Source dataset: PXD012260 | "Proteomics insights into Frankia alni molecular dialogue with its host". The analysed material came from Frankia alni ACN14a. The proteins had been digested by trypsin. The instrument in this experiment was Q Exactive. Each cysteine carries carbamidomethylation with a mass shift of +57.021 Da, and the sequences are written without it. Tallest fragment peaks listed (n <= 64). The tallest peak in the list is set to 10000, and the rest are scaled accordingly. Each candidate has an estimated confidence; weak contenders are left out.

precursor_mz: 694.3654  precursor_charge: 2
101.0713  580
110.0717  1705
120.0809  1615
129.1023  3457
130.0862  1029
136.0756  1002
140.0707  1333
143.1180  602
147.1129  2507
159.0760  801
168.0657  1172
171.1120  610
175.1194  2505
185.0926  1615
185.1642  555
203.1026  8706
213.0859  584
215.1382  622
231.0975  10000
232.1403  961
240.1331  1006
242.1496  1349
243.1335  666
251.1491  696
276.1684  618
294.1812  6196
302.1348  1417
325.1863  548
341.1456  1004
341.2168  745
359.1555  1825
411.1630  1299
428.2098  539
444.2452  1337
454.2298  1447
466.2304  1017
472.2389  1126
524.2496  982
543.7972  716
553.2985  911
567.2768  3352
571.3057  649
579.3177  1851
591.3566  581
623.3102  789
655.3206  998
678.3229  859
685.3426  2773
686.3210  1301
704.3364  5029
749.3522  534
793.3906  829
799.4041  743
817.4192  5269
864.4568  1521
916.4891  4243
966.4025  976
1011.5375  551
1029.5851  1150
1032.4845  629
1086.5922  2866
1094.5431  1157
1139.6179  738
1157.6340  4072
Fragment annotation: 110.0717: imm(H), 120.0809: imm(F), 129.1023: y1-H2O, 130.0862: y1-NH3, 143.1180: int. GL-CO, 147.1129: y1, 159.0760: int. TG, 171.1120: int. GL, 203.1026: a2, 213.0859: b2-H2O, 231.0975: b2, 242.1496: int. AGL, 251.1491: int. LH, 276.1684: y2-H2O, 294.1812: y2, 302.1348: b3, 341.1456: b4-H2O, 341.2168: int. AGLV, 359.1555: b4, 411.1630: int. HTGD, 444.2452: a5, 454.2298: b5-H2O, 466.2304: y4, 472.2389: b5, 543.7972: y10^2+, 553.2985: b6-H2O, 567.2768: y5, 571.3057: b6, 579.3177: y11^2+, 686.3210: y6-H2O, 704.3364: y6, 799.4041: y7-H2O, 817.4192: y7, 916.4891: y8, 1086.5922: y10, 1094.5431: b11, 1139.6179: y11-H2O, 1157.6340: y11
Top hit: TEAGLVLHTGDFK (confidence 99%)
Modified residues: none
Formula: C62H98N16O20
Precursor mass error: +1.4 ppm
Matched intensity: 76%
Bonds covered: 10 of 12
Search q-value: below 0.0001
Organism: Frankia alni
Precursor neutral mass: 1386.716 Da